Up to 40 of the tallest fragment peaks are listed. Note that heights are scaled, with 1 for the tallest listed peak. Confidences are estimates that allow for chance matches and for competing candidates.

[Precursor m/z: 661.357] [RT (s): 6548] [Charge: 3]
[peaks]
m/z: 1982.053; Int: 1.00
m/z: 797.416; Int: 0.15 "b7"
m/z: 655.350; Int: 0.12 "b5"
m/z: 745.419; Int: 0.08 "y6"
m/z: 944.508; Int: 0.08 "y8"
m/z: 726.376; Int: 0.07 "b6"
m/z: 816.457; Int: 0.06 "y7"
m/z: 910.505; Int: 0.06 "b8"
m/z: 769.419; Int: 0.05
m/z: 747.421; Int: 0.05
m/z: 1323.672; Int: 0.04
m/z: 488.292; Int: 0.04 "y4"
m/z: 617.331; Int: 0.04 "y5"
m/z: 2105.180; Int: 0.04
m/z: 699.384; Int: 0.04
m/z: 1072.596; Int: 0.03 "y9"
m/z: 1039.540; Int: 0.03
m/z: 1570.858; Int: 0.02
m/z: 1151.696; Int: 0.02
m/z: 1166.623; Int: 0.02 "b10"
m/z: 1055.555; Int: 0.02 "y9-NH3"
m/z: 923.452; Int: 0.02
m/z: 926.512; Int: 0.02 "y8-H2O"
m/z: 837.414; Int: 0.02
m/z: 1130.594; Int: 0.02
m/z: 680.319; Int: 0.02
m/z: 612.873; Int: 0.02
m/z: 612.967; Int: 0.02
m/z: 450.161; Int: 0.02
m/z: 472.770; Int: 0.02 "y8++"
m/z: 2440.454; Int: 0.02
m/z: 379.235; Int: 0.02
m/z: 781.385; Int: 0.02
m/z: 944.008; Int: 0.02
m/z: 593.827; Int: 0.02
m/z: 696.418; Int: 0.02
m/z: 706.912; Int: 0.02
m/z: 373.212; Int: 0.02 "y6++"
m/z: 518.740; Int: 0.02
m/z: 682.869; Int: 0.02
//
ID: (fo)-RVELEAALQQAKEELAR
Confidence: 75%
Could also be: another sequence or form [25%]

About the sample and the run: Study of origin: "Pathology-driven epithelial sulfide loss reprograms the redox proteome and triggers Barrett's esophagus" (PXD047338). Taxonomy: Homo sapiens. Experimental condition: material: esophageal biopsy. Digestion of the proteins employed trypsin. Measurements were performed with timsTOF Pro 2 as the instrument.